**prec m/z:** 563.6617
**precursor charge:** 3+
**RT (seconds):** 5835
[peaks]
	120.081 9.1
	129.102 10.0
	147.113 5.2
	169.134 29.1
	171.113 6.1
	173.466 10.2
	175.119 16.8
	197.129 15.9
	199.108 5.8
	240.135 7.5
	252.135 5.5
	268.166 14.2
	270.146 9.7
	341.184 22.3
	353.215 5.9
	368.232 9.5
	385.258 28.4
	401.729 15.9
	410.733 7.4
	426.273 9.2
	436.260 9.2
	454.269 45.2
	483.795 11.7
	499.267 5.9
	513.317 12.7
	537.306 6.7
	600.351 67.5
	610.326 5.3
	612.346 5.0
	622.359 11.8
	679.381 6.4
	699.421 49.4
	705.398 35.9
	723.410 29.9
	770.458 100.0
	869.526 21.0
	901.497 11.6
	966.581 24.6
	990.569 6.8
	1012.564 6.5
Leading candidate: TPAAIPATPVAVSQPIR
Conf.: 98%
Formula: C76H129N21O22 | Precursor error: +0.7 ppm | Matched intensity: 85% | Backbone bonds with an ion: 13 of 16 | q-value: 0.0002 | Species: Homo sapiens | Neutral mass: 1687.963 Da | Stretches of unproven order: T1-P2, P6-A7, P15-I16
Peaks accounted for:
169.134	int. PV-CO
171.113	a2
175.119	y1
197.129	int. PV
199.108	b2
240.135	int. PAA
252.135	b3-H2O
268.166	int. PVA
270.146	b3
341.184	b4
368.232	y3-NH3
385.258	y3
426.273	a5
436.260	b5-H2O
454.269	b5
483.795	y9++
513.317	y4
537.306	int. PATPVA
600.351	y5
622.359	b7
699.421	y6
705.398	b8-H2O
723.410	b8
770.458	y7
869.526	y8
966.581	y9
990.569	b11

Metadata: The specimen is from Homo sapiens. Proteins were subjected to digestion with trypsin. Recorded on Orbitrap Fusion.